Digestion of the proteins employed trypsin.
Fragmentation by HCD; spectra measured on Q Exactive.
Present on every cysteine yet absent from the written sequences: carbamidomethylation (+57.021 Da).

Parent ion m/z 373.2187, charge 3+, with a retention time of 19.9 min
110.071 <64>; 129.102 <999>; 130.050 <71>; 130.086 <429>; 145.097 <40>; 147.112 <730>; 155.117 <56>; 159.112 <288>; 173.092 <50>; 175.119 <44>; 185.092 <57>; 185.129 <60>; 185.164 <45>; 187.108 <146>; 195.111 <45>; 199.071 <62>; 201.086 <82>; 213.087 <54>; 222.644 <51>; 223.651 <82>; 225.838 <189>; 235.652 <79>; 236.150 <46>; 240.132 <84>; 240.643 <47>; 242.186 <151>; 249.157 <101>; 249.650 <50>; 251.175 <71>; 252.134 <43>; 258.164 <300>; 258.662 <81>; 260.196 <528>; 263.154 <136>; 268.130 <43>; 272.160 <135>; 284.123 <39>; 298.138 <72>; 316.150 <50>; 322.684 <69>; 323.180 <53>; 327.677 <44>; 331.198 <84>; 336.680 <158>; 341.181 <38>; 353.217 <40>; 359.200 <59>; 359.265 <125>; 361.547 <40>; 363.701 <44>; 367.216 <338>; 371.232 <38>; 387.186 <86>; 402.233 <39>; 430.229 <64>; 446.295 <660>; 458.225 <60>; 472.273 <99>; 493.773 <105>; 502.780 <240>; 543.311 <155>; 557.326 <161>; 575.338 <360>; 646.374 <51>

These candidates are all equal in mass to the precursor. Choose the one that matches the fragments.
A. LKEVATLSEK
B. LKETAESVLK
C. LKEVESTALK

The answer is LKETAESVLK, option B. b and y ions matched: 5 for A, 14 for B and 6 for C.

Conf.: 0.99
Matched peaks:
129.102: y1-H2O
130.086: y1-NH3
145.097: int. TA-CO
147.112: y1
159.112: int. SV-CO
173.092: int. TA
187.108: int. SV
201.086: int. AE
223.651: y4++
242.186: b2
260.196: y2
263.154: b5-H2O++
272.160: b5++
298.138: int. ESV-H2O
316.150: int. ESV
327.677: b6-H2O++
336.680: b6++
353.217: b3-H2O
359.265: y3
367.216: p-H2O+++
371.232: b3
387.186: int. AESV
430.229: int. KETA
446.295: y4
472.273: b4
493.773: y9-H2O++
502.780: y9++
543.311: b5
557.326: y5-H2O
575.338: y5
646.374: y6